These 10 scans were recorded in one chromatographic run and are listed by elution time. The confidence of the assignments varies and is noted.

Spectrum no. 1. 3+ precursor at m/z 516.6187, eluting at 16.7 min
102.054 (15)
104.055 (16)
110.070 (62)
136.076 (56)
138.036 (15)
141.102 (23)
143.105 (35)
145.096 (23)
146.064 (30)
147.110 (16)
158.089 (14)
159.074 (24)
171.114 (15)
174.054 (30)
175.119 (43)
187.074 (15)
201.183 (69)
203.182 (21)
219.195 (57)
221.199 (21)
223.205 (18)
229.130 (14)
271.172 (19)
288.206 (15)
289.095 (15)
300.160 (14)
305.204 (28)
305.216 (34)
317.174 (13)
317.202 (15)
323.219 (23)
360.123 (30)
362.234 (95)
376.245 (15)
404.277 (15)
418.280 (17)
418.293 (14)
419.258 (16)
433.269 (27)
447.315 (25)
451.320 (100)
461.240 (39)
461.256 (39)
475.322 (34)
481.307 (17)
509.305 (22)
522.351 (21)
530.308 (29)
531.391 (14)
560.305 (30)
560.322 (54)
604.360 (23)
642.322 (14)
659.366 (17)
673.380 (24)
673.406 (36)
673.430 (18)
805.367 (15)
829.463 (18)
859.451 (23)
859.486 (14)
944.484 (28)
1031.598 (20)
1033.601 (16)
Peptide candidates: {"[iTRAQ8plex]-GLEN[Deamidated]GLENAGLR": "fairly high, 90%"}
Theoretical neutral mass: 1546.8258 Da
Mass error: +5.5 ppm
Backbone bonds with an ion: 7 of 11
Peak annotations: 102.054 = Imm-E, 158.089 = y1-NH3, 175.119 = y1, 271.172 = y2-NH3, 288.206 = y2, 305.216 = intact tag, 362.234 = b1, 447.315 = a2, 475.322 = b2, 530.308 = y5, 604.360 = b3, 642.322 = y6-NH3, 829.463 = y8, 944.484 = y9

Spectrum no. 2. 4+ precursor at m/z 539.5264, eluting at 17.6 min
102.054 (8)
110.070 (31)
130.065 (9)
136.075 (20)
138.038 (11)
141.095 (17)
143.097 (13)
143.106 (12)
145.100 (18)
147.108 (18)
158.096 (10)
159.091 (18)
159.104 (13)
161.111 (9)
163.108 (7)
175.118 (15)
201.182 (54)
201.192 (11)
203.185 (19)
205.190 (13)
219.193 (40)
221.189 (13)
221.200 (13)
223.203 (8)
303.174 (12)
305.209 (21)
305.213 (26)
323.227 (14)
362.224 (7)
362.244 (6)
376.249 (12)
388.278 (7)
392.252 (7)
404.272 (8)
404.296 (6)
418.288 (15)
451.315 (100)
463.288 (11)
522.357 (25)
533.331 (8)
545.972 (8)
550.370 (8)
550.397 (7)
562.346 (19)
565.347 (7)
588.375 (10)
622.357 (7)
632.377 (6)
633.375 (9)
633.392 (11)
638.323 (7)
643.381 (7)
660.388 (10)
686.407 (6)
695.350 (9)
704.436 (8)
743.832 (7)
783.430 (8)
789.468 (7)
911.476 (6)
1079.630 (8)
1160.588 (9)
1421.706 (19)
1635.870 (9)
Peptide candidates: {"[iTRAQ8plex]-AYIHELSTSDISDDQR via the M+1 peak": "very low, 25%", "other": "medium, 75%"}
Peak annotations: 102.054 = Imm-E, 110.070 = Imm-H, 136.075 = Imm-Y, 175.118 = y1, 303.174 = y2, 305.209 = intact tag, 376.249 = b1, 789.468 = b4, 1421.706 = b10

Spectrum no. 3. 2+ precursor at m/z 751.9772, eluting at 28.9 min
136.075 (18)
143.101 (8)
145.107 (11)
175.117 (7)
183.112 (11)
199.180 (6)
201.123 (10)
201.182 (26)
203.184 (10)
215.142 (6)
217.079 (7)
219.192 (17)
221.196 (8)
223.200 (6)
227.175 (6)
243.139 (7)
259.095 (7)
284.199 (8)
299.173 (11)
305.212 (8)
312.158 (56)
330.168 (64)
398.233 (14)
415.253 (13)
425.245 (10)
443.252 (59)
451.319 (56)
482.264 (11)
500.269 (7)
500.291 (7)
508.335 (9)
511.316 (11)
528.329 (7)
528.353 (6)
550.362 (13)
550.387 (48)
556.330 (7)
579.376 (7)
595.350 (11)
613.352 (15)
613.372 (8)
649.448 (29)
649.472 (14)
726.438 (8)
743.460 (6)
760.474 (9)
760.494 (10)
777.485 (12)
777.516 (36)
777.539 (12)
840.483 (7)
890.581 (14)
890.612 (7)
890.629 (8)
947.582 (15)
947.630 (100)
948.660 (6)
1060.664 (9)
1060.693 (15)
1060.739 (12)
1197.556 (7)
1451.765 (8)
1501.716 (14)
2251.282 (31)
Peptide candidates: {"LSELIGIQVVK[iTRAQ8plex]": "high, 99%"}
Theoretical neutral mass: 1501.9386 Da
Mass error: +0.8 ppm
Backbone bonds with an ion: 9 of 10
Peak annotations: 183.112 = b2-H2O, 199.180 = int LI-CO, 201.123 = b2, 227.175 = int LI, 284.199 = int LIG, 299.173 = int GIQ, 305.212 = intact tag, 312.158 = b3-H2O, 330.168 = b3, 415.253 = a4, 425.245 = b4-H2O, 443.252 = b4, 451.319 = y1, 550.387 = y2, 556.330 = b5, 595.350 = b6-H2O, 613.352 = b6, 649.448 = y3, 726.438 = b7, 743.460 = prec-NH3(2+), 760.494 = y4-NH3, 777.516 = y4, 890.612 = y5, 947.630 = y6, 1060.693 = y7

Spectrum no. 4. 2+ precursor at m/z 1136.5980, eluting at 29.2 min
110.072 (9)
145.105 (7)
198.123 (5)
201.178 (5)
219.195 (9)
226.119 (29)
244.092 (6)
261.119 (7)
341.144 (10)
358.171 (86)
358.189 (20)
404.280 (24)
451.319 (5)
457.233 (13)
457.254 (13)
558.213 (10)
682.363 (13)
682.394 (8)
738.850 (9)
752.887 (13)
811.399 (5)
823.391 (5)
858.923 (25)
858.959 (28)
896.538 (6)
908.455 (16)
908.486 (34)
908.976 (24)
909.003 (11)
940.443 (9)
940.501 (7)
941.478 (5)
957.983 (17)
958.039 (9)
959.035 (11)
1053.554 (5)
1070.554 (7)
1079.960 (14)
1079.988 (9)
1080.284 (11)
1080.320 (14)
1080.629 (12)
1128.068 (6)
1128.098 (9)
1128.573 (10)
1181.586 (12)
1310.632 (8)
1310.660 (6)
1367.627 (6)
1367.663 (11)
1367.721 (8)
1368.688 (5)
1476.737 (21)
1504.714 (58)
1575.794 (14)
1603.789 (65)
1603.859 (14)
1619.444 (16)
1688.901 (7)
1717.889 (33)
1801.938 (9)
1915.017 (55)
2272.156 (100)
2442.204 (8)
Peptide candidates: {"[iTRAQ8plex]-VYDEELQEGHVLVVPQN": "high, 99%"}
Theoretical neutral mass: 2271.1690 Da
Mass error: +5.5 ppm
Backbone bonds with an ion: 14 of 16
Cleavage: one end was not made by the enzyme
Peak annotations: 110.072 = Imm-H, 198.123 = int PQ-CO, 226.119 = int PQ, 244.092 = y2-NH3, 261.119 = y2, 341.144 = y3-NH3, 358.171 = y3, 404.280 = b1, 457.233 = y4, 682.363 = b3, 811.399 = b4, 908.486 = b13(2+), 940.443 = b5, 1053.554 = b6, 1070.554 = b16(2+), 1128.068 = prec-NH3(2+), 1128.573 = prec-NH3(2+)+i, 1181.586 = b7, 1310.632 = b8, 1367.663 = b9, 1504.714 = b10, 1575.794 = a11, 1603.789 = b11, 1915.017 = b14, 2272.156 = prec

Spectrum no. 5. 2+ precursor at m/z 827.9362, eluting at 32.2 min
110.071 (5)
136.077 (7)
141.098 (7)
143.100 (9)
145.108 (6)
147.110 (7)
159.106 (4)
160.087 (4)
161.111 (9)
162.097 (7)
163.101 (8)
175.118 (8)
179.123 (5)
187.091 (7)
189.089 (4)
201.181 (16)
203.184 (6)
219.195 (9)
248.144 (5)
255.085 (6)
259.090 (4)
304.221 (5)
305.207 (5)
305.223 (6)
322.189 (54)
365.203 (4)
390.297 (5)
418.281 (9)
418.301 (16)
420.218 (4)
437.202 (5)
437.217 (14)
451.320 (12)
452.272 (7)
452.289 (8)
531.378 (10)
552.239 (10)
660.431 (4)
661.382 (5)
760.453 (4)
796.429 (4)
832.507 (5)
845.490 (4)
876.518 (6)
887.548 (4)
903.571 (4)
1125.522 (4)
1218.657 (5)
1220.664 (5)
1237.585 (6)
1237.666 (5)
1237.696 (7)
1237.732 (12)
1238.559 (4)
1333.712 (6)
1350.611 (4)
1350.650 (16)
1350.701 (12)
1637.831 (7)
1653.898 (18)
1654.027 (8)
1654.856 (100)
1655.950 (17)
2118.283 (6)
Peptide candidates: {"[iTRAQ8plex]-LIENLSEN[Deamidated]DFR": "high, 99%"}
Theoretical neutral mass: 1653.8517 Da
Mass error: +3.7 ppm
Backbone bonds with an ion: 8 of 10
Peak annotations: 175.118 = y1, 322.189 = y2, 390.297 = a1, 418.301 = b1, 437.217 = y3, 531.378 = b2, 552.239 = y4, 660.431 = b3, 887.548 = b5, 1218.657 = b8, 1237.585 = y10

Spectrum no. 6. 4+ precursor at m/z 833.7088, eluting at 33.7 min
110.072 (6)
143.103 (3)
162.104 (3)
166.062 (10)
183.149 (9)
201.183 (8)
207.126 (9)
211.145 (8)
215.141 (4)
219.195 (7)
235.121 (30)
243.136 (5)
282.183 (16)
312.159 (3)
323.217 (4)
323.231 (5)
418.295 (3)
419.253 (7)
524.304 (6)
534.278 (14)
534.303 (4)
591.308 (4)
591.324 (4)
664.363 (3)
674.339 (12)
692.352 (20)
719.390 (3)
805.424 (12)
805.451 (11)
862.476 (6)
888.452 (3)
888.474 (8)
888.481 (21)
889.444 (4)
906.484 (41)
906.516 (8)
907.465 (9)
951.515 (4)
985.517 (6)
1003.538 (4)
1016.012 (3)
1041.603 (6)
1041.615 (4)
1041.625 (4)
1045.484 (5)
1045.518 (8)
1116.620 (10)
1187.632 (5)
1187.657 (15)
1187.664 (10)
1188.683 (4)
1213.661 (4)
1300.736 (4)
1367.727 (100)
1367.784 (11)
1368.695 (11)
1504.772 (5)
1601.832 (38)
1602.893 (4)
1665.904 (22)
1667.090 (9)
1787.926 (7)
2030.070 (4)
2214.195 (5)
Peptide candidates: none found

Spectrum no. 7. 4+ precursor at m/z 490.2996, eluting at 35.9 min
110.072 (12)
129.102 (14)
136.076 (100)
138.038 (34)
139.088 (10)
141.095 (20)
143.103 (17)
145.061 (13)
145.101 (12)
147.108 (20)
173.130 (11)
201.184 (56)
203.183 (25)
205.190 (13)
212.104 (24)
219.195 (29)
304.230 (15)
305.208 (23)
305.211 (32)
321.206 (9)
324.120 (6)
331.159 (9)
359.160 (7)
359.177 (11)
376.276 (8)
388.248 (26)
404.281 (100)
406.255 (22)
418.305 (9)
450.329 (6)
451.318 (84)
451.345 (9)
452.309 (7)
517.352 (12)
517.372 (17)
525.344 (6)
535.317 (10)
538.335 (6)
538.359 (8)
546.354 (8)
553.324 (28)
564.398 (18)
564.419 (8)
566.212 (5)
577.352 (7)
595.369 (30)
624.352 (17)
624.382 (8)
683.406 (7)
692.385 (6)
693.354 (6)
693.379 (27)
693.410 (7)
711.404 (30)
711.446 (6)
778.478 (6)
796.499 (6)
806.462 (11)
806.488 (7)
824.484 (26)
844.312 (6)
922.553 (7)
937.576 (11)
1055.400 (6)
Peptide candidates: {"[iTRAQ8plex]-TFASLIVSN[Deamidated]GVIK[iTRAQ8plex]": "fairly high, 90%"}
Theoretical neutral mass: 1957.1709 Da
Mass error: -0.8 ppm
Backbone bonds with an ion: 8 of 12
Peak annotations: 305.211 = intact tag, 406.255 = b1, 451.318 = y1, 535.317 = b2-H2O, 553.324 = b2, 564.398 = y2, 683.406 = a4, 693.379 = b4-H2O, 711.404 = b4, 806.462 = b5-H2O, 824.484 = b5, 922.553 = y6, 937.576 = b6

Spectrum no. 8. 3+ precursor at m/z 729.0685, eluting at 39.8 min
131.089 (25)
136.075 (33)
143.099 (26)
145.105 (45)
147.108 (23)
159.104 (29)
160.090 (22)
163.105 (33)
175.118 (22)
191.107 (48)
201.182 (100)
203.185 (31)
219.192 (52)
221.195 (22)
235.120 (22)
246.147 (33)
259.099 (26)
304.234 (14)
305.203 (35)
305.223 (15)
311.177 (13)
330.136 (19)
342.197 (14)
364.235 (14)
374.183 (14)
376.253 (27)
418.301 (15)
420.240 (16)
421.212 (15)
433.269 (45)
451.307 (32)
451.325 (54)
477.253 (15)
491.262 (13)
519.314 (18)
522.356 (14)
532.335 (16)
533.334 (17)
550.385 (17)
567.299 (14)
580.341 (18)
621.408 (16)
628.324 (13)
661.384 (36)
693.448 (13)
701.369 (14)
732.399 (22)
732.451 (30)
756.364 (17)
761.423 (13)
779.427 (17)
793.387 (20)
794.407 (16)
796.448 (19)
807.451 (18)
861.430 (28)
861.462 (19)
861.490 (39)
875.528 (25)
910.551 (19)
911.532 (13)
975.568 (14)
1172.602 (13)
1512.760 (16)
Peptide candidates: {"[iTRAQ8plex]-QVEAELQ[Deamidated]SVSDELK[iTRAQ8plex] via the M+1 peak": "very low, 25%", "[iTRAQ8plex]-QVEAELQSVSDELK[iTRAQ8plex] via the M+2 peak": "very low, 20%", "other": "low, 55%"}
A deamidated peptide is hard to tell from a heavier isotope of the unmodified one.
Peak annotations for the first candidate: 433.269 = b1, 451.325 = y1, 532.335 = b2, 533.334 = b2+i, 661.384 = b3, 693.448 = y3, 861.462 = b5, 1172.602 = b8-H2O

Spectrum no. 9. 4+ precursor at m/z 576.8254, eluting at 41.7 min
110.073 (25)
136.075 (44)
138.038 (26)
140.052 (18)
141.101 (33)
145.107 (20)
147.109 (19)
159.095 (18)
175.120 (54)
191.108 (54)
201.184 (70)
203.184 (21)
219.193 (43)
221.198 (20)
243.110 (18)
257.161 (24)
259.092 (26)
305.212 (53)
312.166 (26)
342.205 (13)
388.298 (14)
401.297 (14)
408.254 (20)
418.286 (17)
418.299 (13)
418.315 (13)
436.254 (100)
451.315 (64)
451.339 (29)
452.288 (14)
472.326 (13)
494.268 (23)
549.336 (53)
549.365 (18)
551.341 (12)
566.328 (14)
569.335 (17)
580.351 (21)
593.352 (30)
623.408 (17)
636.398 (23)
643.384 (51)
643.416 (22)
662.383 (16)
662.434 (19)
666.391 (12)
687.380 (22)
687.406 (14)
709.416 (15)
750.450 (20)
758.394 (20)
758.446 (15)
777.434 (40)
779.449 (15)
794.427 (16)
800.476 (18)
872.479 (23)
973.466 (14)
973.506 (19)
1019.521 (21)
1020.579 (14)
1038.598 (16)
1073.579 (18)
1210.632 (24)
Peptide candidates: {"[iTRAQ8plex]-MLLDAGGGIVVTNDGNAILR via the M+1 peak": "medium, 80%", "other": "very low, 20%"}
Peak annotations: 175.120 = y1, 243.110 = int GNA, 305.212 = intact tag, 342.205 = int LLD, 408.254 = a1, 436.254 = b1, 472.326 = y4, 549.336 = b2, 569.335 = y5-NH3, 643.384 = y6, 662.383 = y13-H2O(2+), 662.434 = b3, 777.434 = b4, 973.506 = y9

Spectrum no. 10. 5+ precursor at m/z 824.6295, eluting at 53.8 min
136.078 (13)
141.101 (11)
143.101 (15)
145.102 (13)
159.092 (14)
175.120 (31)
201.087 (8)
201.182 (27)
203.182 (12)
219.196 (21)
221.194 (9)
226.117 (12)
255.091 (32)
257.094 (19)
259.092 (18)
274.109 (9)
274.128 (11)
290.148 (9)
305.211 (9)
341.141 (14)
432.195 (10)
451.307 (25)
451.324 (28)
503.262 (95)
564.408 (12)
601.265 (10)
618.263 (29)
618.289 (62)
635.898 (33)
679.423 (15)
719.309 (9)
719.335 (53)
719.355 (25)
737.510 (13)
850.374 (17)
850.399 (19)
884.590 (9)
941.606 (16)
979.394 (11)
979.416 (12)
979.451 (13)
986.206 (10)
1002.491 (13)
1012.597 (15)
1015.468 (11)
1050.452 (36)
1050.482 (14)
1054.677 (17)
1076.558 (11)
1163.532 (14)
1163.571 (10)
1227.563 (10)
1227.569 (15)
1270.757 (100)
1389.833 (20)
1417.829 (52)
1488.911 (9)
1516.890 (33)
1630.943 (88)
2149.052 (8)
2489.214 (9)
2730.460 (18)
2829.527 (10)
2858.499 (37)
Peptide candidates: {"[iTRAQ8plex]-K[iTRAQ8plex]FGITDFVNPQDYDRPVQQVIAEMTN[Deamidated]GGVDR": "high, 99%"}
Theoretical neutral mass: 4118.0993 Da
Mass error: +2.9 ppm
Backbone bonds with an ion: 18 of 30
Peak annotations: 136.078 = Imm-Y, 175.120 = y1, 201.087 = int AE, 226.117 = int PQ, 290.148 = y2, 305.211 = intact tag, 503.262 = y5, 601.265 = y6-NH3, 618.289 = y6, 719.335 = y7, 737.510 = b1, 850.374 = y8, 884.590 = b2, 941.606 = b3, 979.416 = y9, 986.206 = b20(3+), 1050.452 = y10, 1054.677 = b4, 1163.532 = y11, 1270.757 = b6, 1389.833 = a7, 1417.829 = b7, 1488.911 = a8, 1516.890 = b8, 1630.943 = b9, 2149.052 = y19, 2489.214 = y22

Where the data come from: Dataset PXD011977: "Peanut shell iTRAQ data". Species of origin: Arachis hypogaea. Sample details: run type: fraction series; material: shell; extract: high-pH reversed-phase peptide fraction; itraq channels: mixed treatment conditions. Digestion was done with trypsin. Mass spectrometer: TripleTOF 5600.